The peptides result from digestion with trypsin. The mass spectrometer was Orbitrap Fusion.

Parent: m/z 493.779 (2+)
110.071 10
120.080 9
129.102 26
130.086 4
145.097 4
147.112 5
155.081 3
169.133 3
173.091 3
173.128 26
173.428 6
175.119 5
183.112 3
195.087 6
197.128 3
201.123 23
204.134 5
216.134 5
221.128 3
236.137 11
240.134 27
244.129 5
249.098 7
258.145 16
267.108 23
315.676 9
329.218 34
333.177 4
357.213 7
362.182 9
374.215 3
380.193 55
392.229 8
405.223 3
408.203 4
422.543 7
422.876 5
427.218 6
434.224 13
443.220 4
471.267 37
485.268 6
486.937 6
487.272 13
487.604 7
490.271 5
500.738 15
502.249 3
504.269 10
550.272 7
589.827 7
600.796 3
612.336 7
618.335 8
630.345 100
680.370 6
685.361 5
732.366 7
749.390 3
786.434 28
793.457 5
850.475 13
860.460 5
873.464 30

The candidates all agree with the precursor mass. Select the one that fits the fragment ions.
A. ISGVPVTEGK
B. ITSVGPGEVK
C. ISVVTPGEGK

Pick A, ISGVPVTEGK.

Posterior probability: 0.99
Marked peaks: {"y6": 630.345, "a4": 329.218, "y9": 873.464, "y8": 786.434, "b3-H2O": 240.134, "y1-H2O": 129.102, "a2": 173.128, "b2": 201.123, "b3": 258.145, "y4": 434.224, "y6++": 315.676, "b4": 357.213, "y6-H2O": 612.336, "internal PVTE": 427.218, "precursor-NH3++": 485.268, "y1": 147.112, "internal SGV": 244.129, "y2": 204.134, "y3": 333.177, "y1-NH3": 130.086, "b2-H2O": 183.112, "internal VP": 197.128, "internal VP-CO": 169.133}
Probable second peptide in the scan: TFRPTEKFPQAR, 3+, precursor 493.27. Ions: y1 175.119, y3 374.215, b3 405.223, y4 471.267, y5 618.335, b6 732.366, b7 860.460